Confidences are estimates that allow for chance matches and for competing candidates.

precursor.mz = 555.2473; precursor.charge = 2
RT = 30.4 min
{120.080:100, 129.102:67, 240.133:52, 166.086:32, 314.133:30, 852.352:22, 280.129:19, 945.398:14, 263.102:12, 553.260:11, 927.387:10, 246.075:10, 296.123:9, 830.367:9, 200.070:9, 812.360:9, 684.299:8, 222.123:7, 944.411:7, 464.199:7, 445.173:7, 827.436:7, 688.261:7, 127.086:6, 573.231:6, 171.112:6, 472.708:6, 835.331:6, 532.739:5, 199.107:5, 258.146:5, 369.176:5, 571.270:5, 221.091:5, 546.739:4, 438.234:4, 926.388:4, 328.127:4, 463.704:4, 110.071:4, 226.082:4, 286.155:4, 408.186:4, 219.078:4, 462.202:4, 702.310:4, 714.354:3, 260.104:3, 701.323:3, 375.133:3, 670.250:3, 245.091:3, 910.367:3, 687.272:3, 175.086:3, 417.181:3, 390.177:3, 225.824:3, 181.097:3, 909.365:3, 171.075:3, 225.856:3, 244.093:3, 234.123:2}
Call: EKPTDMQNF
How sure: 0.99
Could also be: none in contention
Modifications: none | Error: -5.3 ppm | From protein: SWI/SNF complex subunit SMARCC2 (SMARCC2, Q8TAQ2) | Residues: 567-575 | Precursor neutral mass: 1108.480 Da | Peptide ends: one end was not made by the enzyme | Order not fixed by the main ion series: E1-K2, P3-D5
Explained peaks: 120.080 [F immonium], 240.133 [b2-18], 166.086 [y1], 314.133 [int. PTD], 852.352 [y7], 280.129 [y2], 263.102 [y2-17], 553.260 [b5-18], 927.387 [b8-17], 296.123 [int. PTD-18], 830.367 [b7], 812.360 [b7-18], 684.299 [b6-18], 944.411 [b8], 464.199 [b8-17^2], 445.173 [int. PTDM], 573.231 [int. PTDMQ], 171.112 [int. PT-28], 472.708 [b8^2], 835.331 [y7-17], 199.107 [int. PT], 258.146 [b2], 571.270 [b5], 546.739 [precursor-17^2], 438.234 [b4-18], 463.704 [b8-18^2], 408.186 [y3], 702.310 [b6], 260.104 [int. MQ], 375.133 [int. DMQ], 687.272 [int. PTDMQN], 390.177 [y3-18], 181.097 [int. PT-18]

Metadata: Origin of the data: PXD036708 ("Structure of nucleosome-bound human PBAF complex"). The biological material was derived from Homo sapiens. Sample conditions: strain: Expi293F; material: purified recombinant PBAF complex bound to acetylated nucleosome; treatment: DSS cross-linking with ADP-BeF3. Digest: trypsin. Spectra from Q Exactive, fragmentation method HCD.